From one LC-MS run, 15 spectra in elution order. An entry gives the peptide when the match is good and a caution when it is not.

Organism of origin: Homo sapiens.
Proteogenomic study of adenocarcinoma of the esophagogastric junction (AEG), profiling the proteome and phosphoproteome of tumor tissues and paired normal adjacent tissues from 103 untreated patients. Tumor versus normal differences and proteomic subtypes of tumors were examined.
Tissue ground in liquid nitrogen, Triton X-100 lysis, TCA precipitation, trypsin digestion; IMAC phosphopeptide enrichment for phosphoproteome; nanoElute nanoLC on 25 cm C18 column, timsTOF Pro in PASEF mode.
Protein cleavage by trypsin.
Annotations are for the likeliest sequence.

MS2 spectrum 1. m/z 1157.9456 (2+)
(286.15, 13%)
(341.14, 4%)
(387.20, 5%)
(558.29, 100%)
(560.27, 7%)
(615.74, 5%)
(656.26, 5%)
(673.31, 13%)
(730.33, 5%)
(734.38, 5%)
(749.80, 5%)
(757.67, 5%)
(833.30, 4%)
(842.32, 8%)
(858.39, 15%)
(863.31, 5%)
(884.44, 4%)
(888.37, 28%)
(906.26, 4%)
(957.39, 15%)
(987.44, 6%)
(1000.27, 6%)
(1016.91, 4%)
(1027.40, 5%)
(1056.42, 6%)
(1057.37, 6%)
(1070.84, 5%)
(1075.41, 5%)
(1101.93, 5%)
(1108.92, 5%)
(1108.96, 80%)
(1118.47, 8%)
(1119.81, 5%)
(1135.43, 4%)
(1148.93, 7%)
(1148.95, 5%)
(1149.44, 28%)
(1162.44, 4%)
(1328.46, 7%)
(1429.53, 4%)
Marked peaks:
ion	m/z
b2+	286.15
internal-GDPA	341.14
b3+	387.20
y6+	558.29
b11-H3PO4++	615.74
y7+	673.31
y8+	730.33
y9+	858.39
b7+	888.37
b8-H3PO4+	957.39
y10+	987.44
precursor-H3PO4++	1108.96
precursor-H2O++	1148.95
precursor-NH3++	1149.44
b11+	1328.46
Top hit: RETEEQDS[Phospho]DSAEQGDPAGEGK, probability 80%; RETEEQDSDS[Phospho]AEQGDPAGEGK, probability 10%
Localization is not certain.

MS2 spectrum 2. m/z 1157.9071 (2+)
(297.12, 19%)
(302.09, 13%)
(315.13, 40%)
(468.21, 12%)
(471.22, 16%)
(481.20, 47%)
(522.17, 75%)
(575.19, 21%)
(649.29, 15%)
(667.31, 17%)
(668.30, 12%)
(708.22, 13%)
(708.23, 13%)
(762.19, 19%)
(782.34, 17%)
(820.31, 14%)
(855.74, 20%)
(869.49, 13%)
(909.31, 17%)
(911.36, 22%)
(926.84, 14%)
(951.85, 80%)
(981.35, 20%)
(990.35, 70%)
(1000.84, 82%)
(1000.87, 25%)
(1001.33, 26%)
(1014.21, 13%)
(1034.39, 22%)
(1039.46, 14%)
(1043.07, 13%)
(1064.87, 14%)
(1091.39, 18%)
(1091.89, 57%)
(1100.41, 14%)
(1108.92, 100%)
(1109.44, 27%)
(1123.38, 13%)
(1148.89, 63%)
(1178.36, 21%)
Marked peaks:
ion	m/z
b3-H2O+	297.12
internal-DGE	302.09
b3+	315.13
b5-H2O+	481.20
y5+	522.17
b7-H2O+	649.29
b7+	667.31
y7+	708.23
b8+	782.34
b9+	911.36
y19-H3PO4++	951.85
b19-H2O++	981.35
b19++	990.35
y19++	1000.84
b10+	1039.46
y20++	1064.87
b21++	1091.39
precursor-H3PO4++	1108.92
precursor-H2O++	1148.89
y12-H3PO4+	1178.36
Top hit: EGQPSPADEKGNDS[Phospho]DGEGESDD, probability 65%; EGQPS[Phospho]PADEKGNDSDGEGESDD, probability 25%
Localization is not certain.

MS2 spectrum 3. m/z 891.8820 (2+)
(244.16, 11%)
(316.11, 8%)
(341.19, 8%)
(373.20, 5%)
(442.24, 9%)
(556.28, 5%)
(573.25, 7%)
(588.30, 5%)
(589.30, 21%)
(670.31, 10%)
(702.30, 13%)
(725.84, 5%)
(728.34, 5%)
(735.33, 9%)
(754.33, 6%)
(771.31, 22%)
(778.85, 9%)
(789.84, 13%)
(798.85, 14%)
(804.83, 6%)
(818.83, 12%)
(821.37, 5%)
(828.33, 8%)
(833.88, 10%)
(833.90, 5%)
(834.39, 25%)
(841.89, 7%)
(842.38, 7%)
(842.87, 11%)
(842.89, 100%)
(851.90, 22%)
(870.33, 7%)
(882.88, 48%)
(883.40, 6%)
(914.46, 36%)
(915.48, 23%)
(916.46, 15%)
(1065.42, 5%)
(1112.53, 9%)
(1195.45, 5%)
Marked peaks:
ion	m/z
y2+	244.16
y3+	373.20
y13-NH3++	754.33
b14++	818.83
precursor-H3PO4++	842.89
precursor-H2O++	882.88
y8+	914.46
y10-H3PO4+	1112.53
Top hit: EEVKSS[Phospho]EPTEDVEPK, probability 30%; EEVKS[Phospho]SEPTEDVEPK, probability 20%
Localization is not certain.

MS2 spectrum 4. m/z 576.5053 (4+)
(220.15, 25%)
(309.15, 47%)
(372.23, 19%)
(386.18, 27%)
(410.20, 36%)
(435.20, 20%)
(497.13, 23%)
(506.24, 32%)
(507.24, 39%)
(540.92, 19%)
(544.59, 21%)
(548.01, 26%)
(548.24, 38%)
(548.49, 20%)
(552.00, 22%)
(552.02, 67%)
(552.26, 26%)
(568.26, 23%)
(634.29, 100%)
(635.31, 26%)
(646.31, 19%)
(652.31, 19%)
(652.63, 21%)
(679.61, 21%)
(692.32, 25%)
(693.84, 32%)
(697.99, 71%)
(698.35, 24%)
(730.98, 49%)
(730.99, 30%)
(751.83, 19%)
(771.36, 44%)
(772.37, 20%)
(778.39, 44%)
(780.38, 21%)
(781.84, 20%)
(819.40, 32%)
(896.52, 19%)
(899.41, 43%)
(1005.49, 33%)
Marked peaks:
ion	m/z
y6++	386.18
b7-H3PO4++	410.20
y3+	435.20
y4+	506.24
y18++++	548.24
y18++++ M+1	548.49
precursor-H3PO4++++	552.02
y5+	634.29
y12++	693.84
y6+	771.36
b7-H3PO4+	819.40
y7+	899.41
Top hit: IHRPMS[Phospho]DPGVFSQHQAMER, probability 90%
Elemental formula: C94H148N31O31PS2; Explained intensity: 39%; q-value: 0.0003

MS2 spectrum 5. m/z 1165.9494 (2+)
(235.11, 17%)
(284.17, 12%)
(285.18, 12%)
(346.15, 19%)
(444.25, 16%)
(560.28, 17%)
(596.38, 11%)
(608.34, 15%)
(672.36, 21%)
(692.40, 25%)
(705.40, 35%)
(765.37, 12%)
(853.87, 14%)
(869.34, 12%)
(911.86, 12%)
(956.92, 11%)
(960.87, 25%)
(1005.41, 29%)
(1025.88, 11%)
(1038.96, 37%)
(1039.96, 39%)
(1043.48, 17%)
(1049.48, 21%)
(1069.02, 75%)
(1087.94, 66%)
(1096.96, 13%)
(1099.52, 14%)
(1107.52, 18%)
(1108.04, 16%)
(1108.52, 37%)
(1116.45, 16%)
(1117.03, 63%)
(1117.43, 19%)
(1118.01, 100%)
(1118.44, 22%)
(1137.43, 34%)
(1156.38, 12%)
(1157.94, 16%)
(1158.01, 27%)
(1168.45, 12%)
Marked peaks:
ion	m/z
y6+	692.40
y16-H2O++	911.86
precursor-H3PO4++	1116.45
Top hit: ESDASMDSDASMDS[Phospho]EPTPHLK isolated at M+1, probability 35%; ESDASMDSDAS[Phospho]MDSEPTPHLK isolated at M+1, probability 5%; ES[Phospho]DASMDSDASMDSEPTPHLK isolated at M+1, probability 5%
Localization is not certain.

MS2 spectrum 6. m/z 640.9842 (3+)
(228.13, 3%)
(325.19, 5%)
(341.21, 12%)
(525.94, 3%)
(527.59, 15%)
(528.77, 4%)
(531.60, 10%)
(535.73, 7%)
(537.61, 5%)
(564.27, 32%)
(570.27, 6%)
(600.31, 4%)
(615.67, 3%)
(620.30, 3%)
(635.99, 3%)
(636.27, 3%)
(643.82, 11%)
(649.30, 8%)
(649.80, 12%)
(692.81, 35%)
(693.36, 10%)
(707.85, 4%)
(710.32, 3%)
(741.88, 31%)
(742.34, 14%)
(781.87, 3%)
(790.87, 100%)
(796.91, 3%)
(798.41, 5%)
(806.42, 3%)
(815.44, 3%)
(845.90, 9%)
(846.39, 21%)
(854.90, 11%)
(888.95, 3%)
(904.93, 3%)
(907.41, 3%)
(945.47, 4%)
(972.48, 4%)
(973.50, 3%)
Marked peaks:
ion	m/z
internal-VQ	228.13
internal-VQP	325.19
b3+	341.21
y15+++	527.59
y9++	535.73
y16+++	570.27
y12-H3PO4++	600.31
y6+	636.27
y13-H3PO4++	643.82
y12++	649.30
y12++ M+1	649.80
y13++	692.81
y14-H3PO4++	693.36
y15-H3PO4++	741.88
y14++	742.34
y15-H2O++	781.87
y15++	790.87
y16-H2O++	845.90
y16-NH3++	846.39
y16++	854.90
y8+	907.41
y9-H3PO4+	972.48
Top hit: IVQPVSGAVYDRPGAS[Phospho]PK, probability 90%
Elemental formula: C82H134N23O28P; Explained intensity: 77%; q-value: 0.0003

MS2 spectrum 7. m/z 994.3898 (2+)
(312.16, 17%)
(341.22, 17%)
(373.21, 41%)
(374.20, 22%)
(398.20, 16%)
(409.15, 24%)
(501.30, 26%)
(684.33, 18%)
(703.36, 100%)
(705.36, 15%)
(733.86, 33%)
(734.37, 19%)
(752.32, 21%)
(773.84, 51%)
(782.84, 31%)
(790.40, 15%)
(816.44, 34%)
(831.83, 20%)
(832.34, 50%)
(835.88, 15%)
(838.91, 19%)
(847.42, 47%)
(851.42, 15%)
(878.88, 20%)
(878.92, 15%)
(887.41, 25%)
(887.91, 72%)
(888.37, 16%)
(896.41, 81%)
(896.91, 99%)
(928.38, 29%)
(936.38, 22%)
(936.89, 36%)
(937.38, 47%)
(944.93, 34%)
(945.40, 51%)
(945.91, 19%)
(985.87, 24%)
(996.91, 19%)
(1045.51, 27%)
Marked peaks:
ion	m/z
b3-NH3+	312.16
y3+	373.21
b4-H3PO4+	398.20
y4+	501.30
y6+	703.36
y7+	816.44
y14-H3PO4++	831.83
y15-H3PO4++	888.37
precursor-H3PO4++	945.40
precursor-NH3++	985.87
y9+	1045.51
Top hit: NLTS[Phospho]S[Phospho]S[Phospho]LNDISDKPEK, probability 40%; NLT[Phospho]SS[Phospho]S[Phospho]LNDISDKPEK, probability 30%; NLT[Phospho]S[Phospho]SS[Phospho]LNDISDKPEK, probability 15%; NLT[Phospho]S[Phospho]S[Phospho]SLNDISDKPEK, probability 10%
Localization is not certain.

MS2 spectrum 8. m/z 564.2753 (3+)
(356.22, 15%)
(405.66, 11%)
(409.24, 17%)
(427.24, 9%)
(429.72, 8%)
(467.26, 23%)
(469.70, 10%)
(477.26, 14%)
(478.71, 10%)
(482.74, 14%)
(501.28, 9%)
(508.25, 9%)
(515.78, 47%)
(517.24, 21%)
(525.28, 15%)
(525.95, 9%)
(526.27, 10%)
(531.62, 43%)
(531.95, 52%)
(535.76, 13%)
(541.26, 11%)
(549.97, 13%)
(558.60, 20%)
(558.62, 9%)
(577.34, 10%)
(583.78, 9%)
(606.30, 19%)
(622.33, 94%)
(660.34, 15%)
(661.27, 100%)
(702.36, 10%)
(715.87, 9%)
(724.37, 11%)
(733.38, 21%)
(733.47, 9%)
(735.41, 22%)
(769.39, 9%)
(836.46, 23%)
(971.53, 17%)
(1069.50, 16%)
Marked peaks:
ion	m/z
internal-PPTL	409.24
b8-H3PO4++	429.72
y8++	467.26
b8-H2O++	469.70
b8++	478.71
y4-NH3+	508.25
y9++	515.78
y4+	525.28
precursor-H3PO4+++	531.62
precursor-H3PO4+++ M+1	531.95
precursor-NH3+++	558.60
b10++	583.78
y5+	622.33
b6-H3PO4+	660.34
b5+	661.27
y6+	735.41
y7+	836.46
b9-H3PO4+	971.53
b9+	1069.50
Top hit: KLS[Phospho]DHPPTLPLQQH, probability 90%
Elemental formula: C72H116N21O24P; Explained intensity: 68%; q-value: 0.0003

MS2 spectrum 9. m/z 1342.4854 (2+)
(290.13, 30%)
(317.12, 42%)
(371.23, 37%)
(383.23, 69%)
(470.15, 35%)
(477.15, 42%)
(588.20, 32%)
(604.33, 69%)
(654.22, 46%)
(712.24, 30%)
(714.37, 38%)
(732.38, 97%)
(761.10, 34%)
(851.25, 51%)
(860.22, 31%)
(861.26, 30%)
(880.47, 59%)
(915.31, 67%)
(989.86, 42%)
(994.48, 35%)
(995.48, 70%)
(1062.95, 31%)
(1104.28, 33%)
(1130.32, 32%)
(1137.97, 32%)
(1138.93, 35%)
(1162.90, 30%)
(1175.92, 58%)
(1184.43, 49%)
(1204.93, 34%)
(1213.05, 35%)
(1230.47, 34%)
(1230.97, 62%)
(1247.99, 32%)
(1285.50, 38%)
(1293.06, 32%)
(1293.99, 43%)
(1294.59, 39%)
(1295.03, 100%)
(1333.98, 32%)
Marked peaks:
ion	m/z
b3+	317.12
y3-NH3+	371.23
b4+	477.15
y5+	604.33
y6-H2O+	714.37
y6+	732.38
b7+	860.22
y8+	994.48
b9+	1104.28
y20-NH3++	1175.92
y20++	1184.43
y11+	1294.59
precursor-NH3++	1333.98
Top hit: C[Carbamidomethyl]GVC[Carbamidomethyl]S[Phospho]DTDEDNGNGEDFQSELQK, probability 45%; C[Carbamidomethyl]GVC[Carbamidomethyl]SDT[Phospho]DEDNGNGEDFQSELQK, probability 40%
Localization is not certain.

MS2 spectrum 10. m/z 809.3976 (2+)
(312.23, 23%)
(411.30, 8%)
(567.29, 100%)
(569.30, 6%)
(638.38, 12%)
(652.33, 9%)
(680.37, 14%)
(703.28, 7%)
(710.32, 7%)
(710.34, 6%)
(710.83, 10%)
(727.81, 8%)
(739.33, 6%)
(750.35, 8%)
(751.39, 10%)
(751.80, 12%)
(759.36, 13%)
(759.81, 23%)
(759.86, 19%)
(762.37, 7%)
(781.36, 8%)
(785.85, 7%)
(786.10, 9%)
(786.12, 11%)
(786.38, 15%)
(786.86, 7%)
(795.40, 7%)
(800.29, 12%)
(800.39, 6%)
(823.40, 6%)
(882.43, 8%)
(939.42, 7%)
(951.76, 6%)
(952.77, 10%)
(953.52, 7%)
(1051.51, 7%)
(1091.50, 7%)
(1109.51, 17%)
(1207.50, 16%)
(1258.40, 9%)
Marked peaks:
ion	m/z
b3+	312.23
b4+	411.30
y5+	567.29
b7-H3PO4+	638.38
y6+	680.37
y13++	710.32
y14++	759.86
y7+	795.40
precursor-H2O++	800.39
b8+	823.40
y8+	882.43
b10-H3PO4+	953.52
b10+	1051.51
y11-H3PO4+	1109.51
y11+	1207.50
Top hit: VVLVSS[Phospho]ASDIPVQSH, probability 70%; VVLVS[Phospho]SASDIPVQSH, probability 25%
Localization is not certain.

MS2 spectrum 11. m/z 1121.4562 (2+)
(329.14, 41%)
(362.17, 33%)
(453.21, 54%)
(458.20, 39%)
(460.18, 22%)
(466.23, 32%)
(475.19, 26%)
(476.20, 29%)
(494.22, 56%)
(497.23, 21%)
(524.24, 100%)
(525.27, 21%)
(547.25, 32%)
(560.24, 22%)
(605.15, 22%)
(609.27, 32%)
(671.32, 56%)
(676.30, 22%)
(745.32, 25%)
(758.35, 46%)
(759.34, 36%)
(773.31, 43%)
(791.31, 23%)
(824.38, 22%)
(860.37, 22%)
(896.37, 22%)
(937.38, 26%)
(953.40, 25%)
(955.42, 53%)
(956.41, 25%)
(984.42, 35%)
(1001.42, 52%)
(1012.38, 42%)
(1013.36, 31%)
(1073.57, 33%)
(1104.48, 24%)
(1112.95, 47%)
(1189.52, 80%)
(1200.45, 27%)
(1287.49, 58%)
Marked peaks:
ion	m/z
b4-H2O+	329.14
y3+	453.21
a5+	466.23
b5+	494.22
y4+	524.24
b6-H2O+	547.25
y5+	671.32
b7-H2O+	676.30
y6+	758.35
b8-NH3+	791.31
b9+	955.42
y9-H3PO4+	1001.42
y8+	1012.38
precursor-NH3++	1112.95
y11-H3PO4+	1189.52
y10+	1200.45
y11+	1287.49
Top hit: TASSFAENFSTSS[Phospho]SSFAYDR, probability 40%; TASSFAENFSTSSS[Phospho]SFAYDR, probability 40%
Localization is not certain.

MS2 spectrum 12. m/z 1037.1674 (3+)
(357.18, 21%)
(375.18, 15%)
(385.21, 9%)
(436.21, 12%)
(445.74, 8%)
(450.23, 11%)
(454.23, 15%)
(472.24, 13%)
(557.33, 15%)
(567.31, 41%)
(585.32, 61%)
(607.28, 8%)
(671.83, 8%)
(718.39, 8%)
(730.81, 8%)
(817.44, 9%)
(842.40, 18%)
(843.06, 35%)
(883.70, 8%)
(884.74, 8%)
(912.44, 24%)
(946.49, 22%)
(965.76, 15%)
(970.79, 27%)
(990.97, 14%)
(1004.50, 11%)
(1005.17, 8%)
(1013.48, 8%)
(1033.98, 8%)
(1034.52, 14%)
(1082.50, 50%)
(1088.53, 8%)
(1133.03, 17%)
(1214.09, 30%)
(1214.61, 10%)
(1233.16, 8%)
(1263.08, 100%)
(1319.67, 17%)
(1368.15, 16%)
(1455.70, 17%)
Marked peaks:
ion	m/z
b4-H2O+	357.18
b4+	375.18
b5-H2O+	454.23
b5+	472.24
a6+	557.33
b6-H2O+	567.31
b6+	585.32
b9+	946.49
precursor-H3PO4+++	1004.50
y20++	1033.98
y21++	1082.50
y11+	1088.53
y22++	1133.03
y24-H3PO4++	1214.09
y24++	1263.08
y26++	1368.15
Top hit: TVSSPIPYTPSPSSSRPIS[Phospho]PGLSYASHTVG, probability 30%; TVSSPIPYTPS[Phospho]PSSSRPISPGLSYASHTVG, probability 15%; TVSSPIPYTPSPSSS[Phospho]RPISPGLSYASHTVG, probability 5%
Localization is not certain.

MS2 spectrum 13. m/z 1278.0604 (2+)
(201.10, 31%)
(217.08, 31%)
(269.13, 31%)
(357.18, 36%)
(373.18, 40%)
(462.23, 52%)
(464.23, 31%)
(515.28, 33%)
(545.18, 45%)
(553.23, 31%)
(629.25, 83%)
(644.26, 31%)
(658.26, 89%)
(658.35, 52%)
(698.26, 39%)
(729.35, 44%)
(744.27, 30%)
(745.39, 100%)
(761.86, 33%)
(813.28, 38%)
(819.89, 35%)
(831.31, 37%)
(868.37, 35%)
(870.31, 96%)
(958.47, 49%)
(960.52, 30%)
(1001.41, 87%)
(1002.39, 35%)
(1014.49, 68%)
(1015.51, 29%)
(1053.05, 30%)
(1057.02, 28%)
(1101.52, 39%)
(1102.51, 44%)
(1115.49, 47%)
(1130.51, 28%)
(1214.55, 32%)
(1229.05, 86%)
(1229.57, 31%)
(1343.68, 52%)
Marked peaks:
ion	m/z
a2+	217.08
y4+	462.23
b6-H3PO4+	629.25
y6+	658.35
b7-H3PO4+	744.27
y7+	745.39
b8-H3PO4+	831.31
b10-H3PO4+	1001.41
y10+	1014.49
y21-H3PO4++	1057.02
y11+	1101.52
y11+ M+1	1102.51
y12+	1229.57
Top hit: DEVS[Phospho]DTDSGIILQSGPDSPVSPMK isolated at M+1, probability 50%; DEVSDTDS[Phospho]GIILQSGPDSPVSPMK isolated at M+1, probability 25%; DEVSDT[Phospho]DSGIILQSGPDSPVSPMK isolated at M+1, probability 15%
Localization is not certain.

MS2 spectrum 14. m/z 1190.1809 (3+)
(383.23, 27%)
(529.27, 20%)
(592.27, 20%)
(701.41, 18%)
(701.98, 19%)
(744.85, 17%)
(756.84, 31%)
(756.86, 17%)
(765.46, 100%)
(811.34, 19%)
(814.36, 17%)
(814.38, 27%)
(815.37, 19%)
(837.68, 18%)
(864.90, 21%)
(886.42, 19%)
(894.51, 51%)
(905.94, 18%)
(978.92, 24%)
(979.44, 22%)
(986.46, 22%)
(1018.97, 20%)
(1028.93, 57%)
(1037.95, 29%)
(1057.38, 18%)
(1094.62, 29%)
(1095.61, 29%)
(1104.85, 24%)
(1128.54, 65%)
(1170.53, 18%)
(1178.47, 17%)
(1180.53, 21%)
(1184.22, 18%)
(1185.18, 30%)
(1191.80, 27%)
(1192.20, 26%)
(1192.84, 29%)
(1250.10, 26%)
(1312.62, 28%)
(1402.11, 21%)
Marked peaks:
ion	m/z
y13++	756.84
b14++	811.34
y6+	814.38
b18-H3PO4++	979.44
y18++	1037.95
Top hit: LERS[Phospho]PVDESGDEVQYGDVPVENGMAPFFEM[Oxidation]K isolated at M+1, probability 40%; LERSPVDES[Phospho]GDEVQYGDVPVENGMAPFFEM[Oxidation]K isolated at M+1, probability 10%; LERS[Phospho]PVDESGDEVQYGDVPVEN[Deamidated]GMAPFFEM[Oxidation]K, probability 5%

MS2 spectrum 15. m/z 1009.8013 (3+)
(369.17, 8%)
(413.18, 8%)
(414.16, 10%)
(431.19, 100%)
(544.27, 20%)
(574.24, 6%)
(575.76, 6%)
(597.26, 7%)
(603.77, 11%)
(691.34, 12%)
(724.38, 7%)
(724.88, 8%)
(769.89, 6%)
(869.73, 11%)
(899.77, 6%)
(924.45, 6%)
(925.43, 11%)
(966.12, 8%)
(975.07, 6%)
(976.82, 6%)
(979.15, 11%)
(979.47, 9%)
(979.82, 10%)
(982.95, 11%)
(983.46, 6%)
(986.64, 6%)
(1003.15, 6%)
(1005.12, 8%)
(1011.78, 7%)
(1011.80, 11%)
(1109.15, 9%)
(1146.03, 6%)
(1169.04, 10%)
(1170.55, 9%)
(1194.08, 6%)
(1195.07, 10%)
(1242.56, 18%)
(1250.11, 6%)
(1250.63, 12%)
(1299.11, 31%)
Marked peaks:
ion	m/z
b10-H3PO4++	544.27
b6+	691.34
Top hit: GHHVLM[Oxidation]VS[Phospho]LDFSLFQDTMAVGSELQGL, probability 40%; GHHVLM[Oxidation]VSLDFSLFQDTMAVGS[Phospho]ELQGL, probability 10%
Localization is not certain.